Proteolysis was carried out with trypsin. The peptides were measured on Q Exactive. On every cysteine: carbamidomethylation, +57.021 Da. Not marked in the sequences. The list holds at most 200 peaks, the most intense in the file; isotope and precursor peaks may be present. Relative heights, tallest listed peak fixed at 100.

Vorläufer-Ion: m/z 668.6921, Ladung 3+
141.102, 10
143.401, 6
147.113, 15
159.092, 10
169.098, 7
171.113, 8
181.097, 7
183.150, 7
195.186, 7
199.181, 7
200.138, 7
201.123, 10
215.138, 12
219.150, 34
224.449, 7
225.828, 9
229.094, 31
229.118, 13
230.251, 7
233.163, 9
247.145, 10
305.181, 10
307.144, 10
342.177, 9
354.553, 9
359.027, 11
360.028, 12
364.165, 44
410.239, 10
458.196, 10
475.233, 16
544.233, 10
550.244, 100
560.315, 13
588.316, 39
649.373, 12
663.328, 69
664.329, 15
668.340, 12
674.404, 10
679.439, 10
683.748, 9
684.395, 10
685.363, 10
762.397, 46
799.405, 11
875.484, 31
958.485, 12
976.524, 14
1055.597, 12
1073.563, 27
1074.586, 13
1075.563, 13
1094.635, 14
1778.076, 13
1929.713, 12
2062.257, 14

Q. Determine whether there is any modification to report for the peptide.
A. No modifications to list.

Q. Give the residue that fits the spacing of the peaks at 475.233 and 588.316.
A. Observed difference: 113.083. Matching residue: leucine or isoleucine (L/I). Residue mass: 113.084.

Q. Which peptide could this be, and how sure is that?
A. {"FVNNIIETPTLVIWGCK": "99%"}

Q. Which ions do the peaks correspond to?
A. 147.113 y1, 159.092 immonium W, 215.138 internal TL, 219.150 a2, 229.094 internal NN, 247.145 b2, 307.144 y2, 342.177 internal NNI, 364.165 y3, 458.196 b4-NH3, 475.233 b4, 550.244 y4, 588.316 b5, 663.328 y5, 664.329 y5 isotope, 762.397 y6, 875.484 y7, 976.524 y8

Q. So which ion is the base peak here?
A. The identity of the m/z 550.244 peak is y4: the last 4 residues (WGCK), charge 1+.

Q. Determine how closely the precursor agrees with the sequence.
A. The calculated m/z comes out at 668.6923, for an error of -0.3 ppm.